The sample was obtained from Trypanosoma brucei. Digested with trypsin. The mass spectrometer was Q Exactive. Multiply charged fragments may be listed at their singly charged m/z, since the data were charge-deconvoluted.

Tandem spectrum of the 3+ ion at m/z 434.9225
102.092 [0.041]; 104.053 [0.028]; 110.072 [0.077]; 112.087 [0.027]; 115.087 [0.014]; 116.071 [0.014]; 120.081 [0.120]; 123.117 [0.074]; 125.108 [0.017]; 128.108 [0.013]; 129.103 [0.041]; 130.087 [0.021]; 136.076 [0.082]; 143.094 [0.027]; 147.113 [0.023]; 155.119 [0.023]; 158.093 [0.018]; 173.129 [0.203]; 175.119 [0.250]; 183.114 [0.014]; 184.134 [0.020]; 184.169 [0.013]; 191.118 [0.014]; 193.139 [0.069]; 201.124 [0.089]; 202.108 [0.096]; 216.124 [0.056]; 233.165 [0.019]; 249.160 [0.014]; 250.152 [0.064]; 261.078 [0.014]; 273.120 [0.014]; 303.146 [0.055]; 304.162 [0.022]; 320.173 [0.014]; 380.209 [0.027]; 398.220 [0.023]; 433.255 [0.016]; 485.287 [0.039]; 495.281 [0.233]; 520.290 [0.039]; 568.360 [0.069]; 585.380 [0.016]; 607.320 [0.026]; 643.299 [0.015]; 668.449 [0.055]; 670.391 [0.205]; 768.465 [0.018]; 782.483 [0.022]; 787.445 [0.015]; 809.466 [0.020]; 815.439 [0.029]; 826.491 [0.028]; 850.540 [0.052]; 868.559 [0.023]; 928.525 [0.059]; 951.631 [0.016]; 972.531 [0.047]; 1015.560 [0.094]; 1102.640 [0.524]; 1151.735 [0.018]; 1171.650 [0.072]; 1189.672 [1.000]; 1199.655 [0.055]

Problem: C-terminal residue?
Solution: Arginine (R)

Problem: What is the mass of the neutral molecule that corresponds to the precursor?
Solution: By the relation M = (m/z − 1.00728) × 3, M is 1301.746 Da.

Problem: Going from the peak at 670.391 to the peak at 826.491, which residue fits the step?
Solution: A difference of 156.100 is observed; it matches arginine (R), residue mass 156.101.

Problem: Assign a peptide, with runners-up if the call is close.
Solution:
  LSIYRPGLLDR [very high, 99%]

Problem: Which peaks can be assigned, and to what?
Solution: 112.087 is imm(R-NH3), 136.076 is imm(Y), 158.093 is y(1)-NH3, 173.129 is a(2), 175.119 is y(1), 183.114 is b(2)-H2O, 201.124 is b(2), 273.120 is y(2)-NH3, 320.173 is int(YR), 433.255 is int(IYR), 495.281 is y(8)++, 520.290 is int(SIYR), 670.391 is y(6), 787.445 is b(7), 809.466 is y(7)-NH3, 826.491 is y(7), 972.531 is y(8)-NH3, 1102.640 is y(9), 1189.672 is y(10)

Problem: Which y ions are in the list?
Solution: y1, y6, y7, y8, y9 and y10.